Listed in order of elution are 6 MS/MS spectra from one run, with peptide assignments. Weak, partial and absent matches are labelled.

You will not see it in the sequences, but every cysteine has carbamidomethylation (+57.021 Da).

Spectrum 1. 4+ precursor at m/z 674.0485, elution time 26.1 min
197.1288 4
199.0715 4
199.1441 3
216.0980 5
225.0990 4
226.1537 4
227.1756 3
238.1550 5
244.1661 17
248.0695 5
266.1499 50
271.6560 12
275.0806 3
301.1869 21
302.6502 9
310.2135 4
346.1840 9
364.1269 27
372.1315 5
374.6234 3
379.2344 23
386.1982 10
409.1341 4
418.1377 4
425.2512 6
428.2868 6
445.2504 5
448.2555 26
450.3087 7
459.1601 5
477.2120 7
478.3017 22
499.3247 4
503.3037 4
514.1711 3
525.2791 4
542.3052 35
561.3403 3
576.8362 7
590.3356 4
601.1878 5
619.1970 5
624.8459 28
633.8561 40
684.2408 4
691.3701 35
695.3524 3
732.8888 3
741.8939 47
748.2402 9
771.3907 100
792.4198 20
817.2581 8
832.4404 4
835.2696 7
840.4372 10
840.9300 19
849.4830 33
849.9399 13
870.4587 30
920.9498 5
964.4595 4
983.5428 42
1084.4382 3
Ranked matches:
1. SM[Oxidation]HSCESCNTTDNFRPPLPVGNR isolated at M+1 (95%)
Theoretical neutral mass: 2691.1588 Da; Source protein: Carbonic anhydrase (EmuJ_000535400, A0A068Y7B2); Species: Echinococcus multilocularis; Order taken from the database: S1-H3, S4-C5, C8-N9, P16-L18, G21-R23
Peak assignments: 346.1840 y3 | 445.2504 y4 | 542.3052 y5 | 271.6560 y5^2+ | 425.2512 y8^2+ | 503.3037 y9^2+ | 576.8362 y10^2+ | 633.8561 y11^2+ | 691.3701 y12^2+ | 741.8939 y13^2+ | 792.4198 y14^2+ | 372.1315 b3 | 619.1970 b5 | 748.2402 b6 | 374.6234 b6^2+ | 835.2696 b7 | 418.1377 b7^2+ | 525.2791 y5-NH3 | 732.8888 y13-H2O^2+ | 840.4372 y15-H2O^2+ | 840.9300 y15-NH3^2+ | 920.9498 y16-NH3^2+ | 964.4595 y17-NH3^2+ | 601.1878 b5-H2O | 684.2408 b6-CH4SO | 817.2581 b7-H2O | 409.1341 b7-H2O^2+ | 197.1288 internal PV | 216.0980 internal NT | 225.0990 internal HS | 248.0695 internal SC | 275.0806 internal CN | 310.2135 internal LPV | 514.1711 internal HSCE | 561.3403 internal PPLPVG

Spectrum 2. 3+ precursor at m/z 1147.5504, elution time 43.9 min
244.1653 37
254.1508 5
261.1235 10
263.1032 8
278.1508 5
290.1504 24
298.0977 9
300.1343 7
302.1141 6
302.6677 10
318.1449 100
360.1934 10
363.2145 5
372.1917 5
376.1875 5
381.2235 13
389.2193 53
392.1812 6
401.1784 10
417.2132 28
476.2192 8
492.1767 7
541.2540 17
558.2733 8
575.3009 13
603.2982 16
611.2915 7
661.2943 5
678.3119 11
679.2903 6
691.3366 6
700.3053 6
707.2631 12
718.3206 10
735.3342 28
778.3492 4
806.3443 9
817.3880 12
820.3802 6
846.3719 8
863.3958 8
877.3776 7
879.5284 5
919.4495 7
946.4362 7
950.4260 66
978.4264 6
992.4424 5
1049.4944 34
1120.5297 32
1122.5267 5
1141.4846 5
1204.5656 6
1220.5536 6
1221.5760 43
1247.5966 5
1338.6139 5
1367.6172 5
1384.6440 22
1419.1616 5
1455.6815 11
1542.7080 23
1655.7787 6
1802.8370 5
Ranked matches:
1. GPYVWDVEGN[Deamidated]KYLDFLSAYTAVSQGHCHPK isolated at M+1 (60%)
2. GPYVWDVEGNKYLDFLSAYTAVSQGHCHPK isolated at M+2 (30%)
Source protein: Ornithine aminotransferase (EmuJ_001032200, U6I0U1); Species: Echinococcus multilocularis
Peak assignments, taking the likeliest candidate: 244.1653 y2 | 381.2235 y3 | 541.2540 y4 | 678.3119 y5 | 735.3342 y6 | 863.3958 y7 | 950.4260 y8 | 1049.4944 y9 | 1120.5297 y10 | 1221.5760 y11 | 611.2915 y11^2+ | 1384.6440 y12 | 1455.6815 y13 | 1542.7080 y14 | 1655.7787 y15 | 1247.5966 y22^2+ | 1419.1616 y25^2+ | 318.1449 b3 | 417.2132 b4 | 603.2982 b5 | 718.3206 b6 | 817.3880 b7 | 946.4362 b8 | 363.2145 y3-H2O | 661.2943 y5-NH3 | 846.3719 y7-NH3 | 1204.5656 y11-NH3 | 1367.6172 y12-NH3 | 300.1343 b3-H2O | 700.3053 b6-H2O | 290.1504 a3 | 389.2193 a4 | 575.3009 a5 | 261.1235 internal PY | 263.1032 internal DF | 298.0977 internal HC | 302.1141 internal WD | 360.1934 internal PYV | 376.1875 internal LDF | 392.1812 internal YLD | 401.1784 internal VWD | 492.1767 internal GHCH

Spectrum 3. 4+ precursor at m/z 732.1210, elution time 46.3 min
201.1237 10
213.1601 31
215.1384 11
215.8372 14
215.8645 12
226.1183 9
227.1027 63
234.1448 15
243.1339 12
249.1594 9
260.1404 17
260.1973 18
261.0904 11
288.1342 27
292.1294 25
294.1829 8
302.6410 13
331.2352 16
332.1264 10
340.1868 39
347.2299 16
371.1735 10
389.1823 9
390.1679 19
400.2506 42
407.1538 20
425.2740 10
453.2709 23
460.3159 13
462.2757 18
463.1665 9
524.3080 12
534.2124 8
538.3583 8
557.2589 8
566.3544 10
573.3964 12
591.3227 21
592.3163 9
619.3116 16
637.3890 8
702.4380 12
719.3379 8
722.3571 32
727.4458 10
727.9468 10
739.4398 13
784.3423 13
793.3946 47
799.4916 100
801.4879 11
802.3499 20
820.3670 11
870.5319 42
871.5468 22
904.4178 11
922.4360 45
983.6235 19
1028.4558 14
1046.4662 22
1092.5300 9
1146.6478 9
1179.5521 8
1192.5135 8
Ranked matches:
1. IVYQDIAKPQTTEWASGLEAMEMALK isolated at M+2 (90%)
Theoretical neutral mass: 2922.4507 Da; Source protein: Ferritin (EmuJ_000382200, A0A068Y3H6); Species: Echinococcus multilocularis; Order taken from the database: I1-V2, Y3-D5, I6-S16, G17-L18, L25-K26
Peak assignments: 260.1973 y2 | 331.2352 y3 | 462.2757 y4 | 591.3227 y5 | 722.3571 y6 | 793.3946 y7 | 922.4360 y8 | 1092.5300 y10 | 213.1601 b2 | 619.3116 b5 | 904.4178 y8-H2O | 332.1264 internal EAM | 407.1538 internal YQD | 463.1665 internal AMEM | 557.2589 internal PQTTE

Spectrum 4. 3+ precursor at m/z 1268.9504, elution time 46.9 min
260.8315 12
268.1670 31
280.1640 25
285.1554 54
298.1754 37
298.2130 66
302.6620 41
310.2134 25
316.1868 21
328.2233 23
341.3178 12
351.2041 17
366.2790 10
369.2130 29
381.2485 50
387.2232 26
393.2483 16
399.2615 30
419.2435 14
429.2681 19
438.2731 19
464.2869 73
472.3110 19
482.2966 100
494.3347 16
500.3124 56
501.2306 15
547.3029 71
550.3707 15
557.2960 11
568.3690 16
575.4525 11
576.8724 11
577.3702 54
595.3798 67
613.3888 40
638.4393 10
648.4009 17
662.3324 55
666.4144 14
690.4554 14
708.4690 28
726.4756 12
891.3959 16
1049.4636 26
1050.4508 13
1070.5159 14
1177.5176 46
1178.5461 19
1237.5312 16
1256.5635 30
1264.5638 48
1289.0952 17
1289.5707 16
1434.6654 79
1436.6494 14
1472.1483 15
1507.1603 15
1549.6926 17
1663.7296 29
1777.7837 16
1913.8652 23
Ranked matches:
1. ALLTTLLANTNTPM[Oxidation]AFAEHLNDGLSGAGTNDDQLMR isolated at M+2 (50%)
2. ALLTTLLANTN[Deamidated]TPM[Oxidation]AFAEHLNDGLSGAGTNDDQLMR isolated at M+1 (20%)
3. ALLTTLLAN[Deamidated]TNTPM[Oxidation]AFAEHLNDGLSGAGTNDDQLMR isolated at M+1 (15%)
Source protein: Annexin (EmuJ_000041200, A0A087VWP5); Species: Echinococcus multilocularis
Peak assignments, taking the likeliest candidate: 419.2435 y3 | 547.3029 y4 | 662.3324 y5 | 891.3959 y7 | 1049.4636 y9 | 1177.5176 y11 | 1264.5638 y12 | 1434.6654 y14 | 1549.6926 y15 | 1663.7296 y16 | 1913.8652 y18 | 298.2130 b3 | 399.2615 b4 | 500.3124 b5 | 613.3888 b6 | 726.4756 b7 | 381.2485 b4-H2O | 482.2966 b5-H2O | 595.3798 b6-H2O | 708.4690 b7-H2O | 472.3110 a5 | 298.1754 internal LTT-H2O | 310.2134 internal LLT-H2O | 316.1868 internal LTT | 328.2233 internal LLT | 429.2681 internal LLTT

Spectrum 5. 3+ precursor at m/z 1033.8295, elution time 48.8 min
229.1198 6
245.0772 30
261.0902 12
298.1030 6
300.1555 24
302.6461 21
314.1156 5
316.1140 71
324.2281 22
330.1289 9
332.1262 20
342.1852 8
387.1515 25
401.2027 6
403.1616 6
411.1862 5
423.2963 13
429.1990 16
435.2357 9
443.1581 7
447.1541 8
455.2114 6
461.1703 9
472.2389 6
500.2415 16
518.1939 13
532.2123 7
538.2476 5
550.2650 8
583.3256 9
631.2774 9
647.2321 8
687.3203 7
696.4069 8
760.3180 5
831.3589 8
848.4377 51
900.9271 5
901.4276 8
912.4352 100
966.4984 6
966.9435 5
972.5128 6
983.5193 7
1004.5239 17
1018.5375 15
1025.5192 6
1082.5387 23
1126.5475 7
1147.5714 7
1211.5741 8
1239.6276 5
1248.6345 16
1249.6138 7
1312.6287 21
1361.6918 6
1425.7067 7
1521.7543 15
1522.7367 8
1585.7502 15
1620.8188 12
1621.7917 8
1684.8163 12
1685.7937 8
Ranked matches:
1. AIDEAMEAEMPLIVCITEGIPQHDM[Oxidation]IR isolated at M+1 (99%)
Theoretical neutral mass: 3097.4593 Da; Source protein: Succinate--CoA ligase [ADP/GDP-forming] subunit alpha, mitochondrial (EmuJ_001199000, A0A068XYV5); Species: Echinococcus multilocularis; Order taken from the database: A1-D3, E9-M10, P11-I13, P21-Q22, M25-R27
Peak assignments: 435.2357 y3 | 550.2650 y4 | 687.3203 y5 | 912.4352 y7 | 1025.5192 y8 | 1082.5387 y9 | 1211.5741 y10 | 1312.6287 y11 | 1425.7067 y12 | 1585.7502 y13 | 1684.8163 y14 | 1004.5239 y17^2+ | 300.1555 b3 | 429.1990 b4 | 500.2415 b5 | 631.2774 b6 | 760.3180 b7 | 831.3589 b8 | 848.4377 y7-CH4SO | 1018.5375 y9-CH4SO | 1248.6345 y11-CH4SO | 1521.7543 y13-CH4SO | 1620.8188 y14-CH4SO | 411.1862 b4-H2O | 401.2027 a4 | 472.2389 a5 | 298.1030 internal DEA-H2O | 314.1156 internal EAM-H2O | 316.1140 internal DEA | 324.2281 internal PLI | 330.1289 internal EAE | 332.1262 internal EAM | 342.1852 internal MPL | 403.1616 internal AMEA | 423.2963 internal PLIV | 447.1541 internal DEAM | 461.1703 internal EAME | 583.3256 internal PLIVC | 696.4069 internal PLIVCI

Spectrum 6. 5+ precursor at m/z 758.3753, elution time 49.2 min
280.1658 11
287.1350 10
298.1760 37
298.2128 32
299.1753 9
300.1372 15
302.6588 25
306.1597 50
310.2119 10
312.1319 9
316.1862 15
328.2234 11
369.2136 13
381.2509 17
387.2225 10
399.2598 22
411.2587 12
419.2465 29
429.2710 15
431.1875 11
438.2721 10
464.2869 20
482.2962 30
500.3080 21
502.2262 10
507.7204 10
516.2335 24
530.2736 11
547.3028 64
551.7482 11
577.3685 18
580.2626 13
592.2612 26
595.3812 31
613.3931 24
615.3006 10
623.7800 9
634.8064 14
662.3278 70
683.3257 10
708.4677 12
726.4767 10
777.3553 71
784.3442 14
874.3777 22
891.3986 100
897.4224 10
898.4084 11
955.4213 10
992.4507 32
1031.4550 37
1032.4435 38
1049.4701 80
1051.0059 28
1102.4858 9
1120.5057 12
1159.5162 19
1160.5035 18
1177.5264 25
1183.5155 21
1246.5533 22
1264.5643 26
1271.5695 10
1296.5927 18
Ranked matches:
1. ALLTTLLANTNTPMAFAEHLNDGLSGAGTNDDQLMR isolated at M+1 (80%)
Peak assignments: 306.1597 y2 | 419.2465 y3 | 547.3028 y4 | 662.3278 y5 | 777.3553 y6 | 891.3986 y7 | 992.4507 y8 | 1049.4701 y9 | 1120.5057 y10 | 1177.5264 y11 | 1264.5643 y12 | 298.2128 b3 | 399.2598 b4 | 500.3080 b5 | 613.3931 b6 | 726.4767 b7 | 530.2736 y4-NH3 | 874.3777 y7-NH3 | 1031.4550 y9-H2O | 1032.4435 y9-NH3 | 516.2335 y9-H2O^2+ | 1102.4858 y10-H2O | 551.7482 y10-H2O^2+ | 1159.5162 y11-H2O | 1160.5035 y11-NH3 | 580.2626 y11-H2O^2+ | 1246.5533 y12-H2O | 623.7800 y12-H2O^2+ | 1271.5695 y24-H2O^2+ | 381.2509 b4-H2O | 482.2962 b5-H2O | 595.3812 b6-H2O | 708.4677 b7-H2O | 287.1350 internal ANT | 298.1760 internal LTT-H2O | 300.1372 internal PMA | 310.2119 internal LLT-H2O | 316.1862 internal LTT | 328.2234 internal LLT | 429.2710 internal LLTT | 431.1875 internal NTNT

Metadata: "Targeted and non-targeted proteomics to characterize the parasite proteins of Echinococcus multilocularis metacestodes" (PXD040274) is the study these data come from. Source species: Echinococcus multilocularis. Sample details: material: metacestode vesicle tissue; method: nanoLC C18, Q Exactive, data-dependent label-free. The digestion used trypsin. The fragments were produced by HCD.